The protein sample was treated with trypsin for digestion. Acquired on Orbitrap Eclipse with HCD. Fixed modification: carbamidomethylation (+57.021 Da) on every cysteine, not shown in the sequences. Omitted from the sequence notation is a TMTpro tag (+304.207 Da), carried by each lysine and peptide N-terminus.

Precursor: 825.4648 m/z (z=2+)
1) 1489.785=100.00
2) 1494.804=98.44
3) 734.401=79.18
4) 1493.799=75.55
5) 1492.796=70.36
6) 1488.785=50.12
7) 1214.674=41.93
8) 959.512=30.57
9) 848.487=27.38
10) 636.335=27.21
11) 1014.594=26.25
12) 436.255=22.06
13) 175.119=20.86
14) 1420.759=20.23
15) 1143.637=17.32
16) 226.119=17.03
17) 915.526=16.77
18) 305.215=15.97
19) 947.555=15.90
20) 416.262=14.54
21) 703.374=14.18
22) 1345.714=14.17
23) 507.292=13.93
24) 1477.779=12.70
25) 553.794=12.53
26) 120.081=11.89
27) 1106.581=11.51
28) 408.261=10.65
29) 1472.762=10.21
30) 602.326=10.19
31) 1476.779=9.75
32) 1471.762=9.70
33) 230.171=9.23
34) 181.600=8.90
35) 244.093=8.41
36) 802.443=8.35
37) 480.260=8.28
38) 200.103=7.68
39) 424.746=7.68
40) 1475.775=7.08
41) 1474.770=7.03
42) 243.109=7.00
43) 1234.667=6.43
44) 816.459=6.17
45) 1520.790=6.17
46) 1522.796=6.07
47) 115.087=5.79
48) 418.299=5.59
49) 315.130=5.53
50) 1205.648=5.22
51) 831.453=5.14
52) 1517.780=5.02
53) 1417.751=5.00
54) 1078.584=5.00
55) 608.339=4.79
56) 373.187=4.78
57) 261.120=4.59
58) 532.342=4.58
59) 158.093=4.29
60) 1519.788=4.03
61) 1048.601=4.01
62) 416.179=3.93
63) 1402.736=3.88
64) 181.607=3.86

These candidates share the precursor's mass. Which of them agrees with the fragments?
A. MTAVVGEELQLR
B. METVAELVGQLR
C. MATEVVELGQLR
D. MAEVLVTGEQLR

D, which is MAEVLVTGEQLR.

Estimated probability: 99%
Interpreted peaks: 158.093 is y1-NH3, 175.119 is y1, 305.215 is whole tag, 315.130 is int GEQ, 408.261 is a1, 416.179 is int TGEQ, 416.262 is y3, 436.255 is b1, 507.292 is b2, 602.326 is y5, 608.339 is a3, 636.335 is b3, 703.374 is y6, 802.443 is y7, 816.459 is parent-H2O 2+, 848.487 is b5, 915.526 is y8, 947.555 is b6, 1014.594 is y9, 1048.601 is b7, 1143.637 is y10, 1214.674 is y11, 1234.667 is b9